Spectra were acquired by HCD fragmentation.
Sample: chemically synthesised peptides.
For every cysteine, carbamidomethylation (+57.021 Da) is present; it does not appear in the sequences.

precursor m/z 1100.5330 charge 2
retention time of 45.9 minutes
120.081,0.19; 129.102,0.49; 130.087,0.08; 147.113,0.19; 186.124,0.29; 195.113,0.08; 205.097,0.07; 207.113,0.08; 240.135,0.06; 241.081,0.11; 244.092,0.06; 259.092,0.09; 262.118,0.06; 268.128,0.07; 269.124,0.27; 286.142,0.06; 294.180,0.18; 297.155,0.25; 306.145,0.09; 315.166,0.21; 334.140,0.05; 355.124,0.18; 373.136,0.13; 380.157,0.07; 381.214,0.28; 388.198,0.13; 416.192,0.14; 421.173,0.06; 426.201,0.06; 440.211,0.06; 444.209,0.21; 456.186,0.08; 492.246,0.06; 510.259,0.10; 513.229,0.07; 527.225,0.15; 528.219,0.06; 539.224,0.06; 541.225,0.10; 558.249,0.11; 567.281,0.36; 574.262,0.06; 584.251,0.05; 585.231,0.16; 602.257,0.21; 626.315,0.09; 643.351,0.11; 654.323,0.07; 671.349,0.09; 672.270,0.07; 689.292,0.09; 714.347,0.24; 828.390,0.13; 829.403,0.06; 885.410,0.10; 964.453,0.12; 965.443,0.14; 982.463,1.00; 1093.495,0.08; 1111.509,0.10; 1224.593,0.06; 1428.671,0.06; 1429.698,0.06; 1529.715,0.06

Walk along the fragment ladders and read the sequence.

With m/z 1100.5330 and charge 2+, the precursor has a neutral mass of 2199.051 Da.

y ions: C-terminus first, starting mass water plus a proton (19.018):
y1 147.113: +128.095 = K
y2 294.180: +147.067 = F
y3 381.214: +87.034 = S
y4 510.259: +129.045 = E
y5 567.281: +57.022 = G
y6 714.347: +147.066 = F
y7 828.390: +114.043 = N
y8 885.410: +57.020 = G
y9 982.463: +97.053 = P
y10 1111.509: +129.046 = E
y11 1224.593: +113.084 = L/I
y13 1428.671: +204.078 = possibly F + G (order not shown)
y14 1529.715: +101.044 = T
The gap from the last y ion to the whole peptide (MH+) is 670.34, which corresponds to a gap that this step does not resolve

Start at 1.007 (a proton) and follow the b series from the N-terminus:
b2 186.124: +185.117 = possibly G + K (order not shown)
b3 315.166: +129.042 = E
b4 444.209: +129.043 = E
b5 558.249: +114.040 = N
b(n) 829.403: +271.154 = a gap that this step does not resolve

Across the two ladders, b 558.249 to the complement of y 1529.715: 113.10 = L/I
Across the two ladders, b 829.403 to the complement of y 1428.671: 57.01 = G
Across the two ladders, b 829.403 to the complement of y 1224.593: 147.07 = F

These steps get as far as (185.117 Da)EENLTGFLEPGNFGESFK, leaving the gaps open. Any L could be I.

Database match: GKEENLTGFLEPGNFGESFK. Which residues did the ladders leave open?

Gap 185.117 -> GK (185.116)
Whole peptide: calculated 2199.048 Da, measured 2199.051.

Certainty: 0.99
Peak labels: 120.08 (imm. F), 129.10 (y1-H2O), 130.09 (y1-NH3), 147.11 (y1), 186.12 (b2), 205.10 (GF internal), 241.08 (EE-H2O internal), 244.09 (EN internal), 259.09 (EE internal), 262.12 (NF internal), 269.12 (PGN internal), 294.18 (y2), 297.16 (b3-H2O), 306.15 (TGF internal), 315.17 (b3), 334.14 (FGE internal), 355.12 (EEN-H2O internal), 373.14 (EEN internal), 381.21 (y3), 416.19 (PGNF internal), 421.17 (FGES internal), 426.20 (b4-H2O), 444.21 (b4), 492.25 (y4-H2O), 510.26 (y4), 541.23 (b5-NH3), 558.25 (b5), 567.28 (y5), 602.26 (PGNFGE internal), 714.35 (y6), 828.39 (y7), 829.40 (b8), 885.41 (y8), 964.45 (y9-H2O), 965.44 (y9-NH3), 982.46 (y9), 1093.50 (y10-H2O), 1111.51 (y10), 1224.59 (y11), 1428.67 (y13), 1529.72 (y14)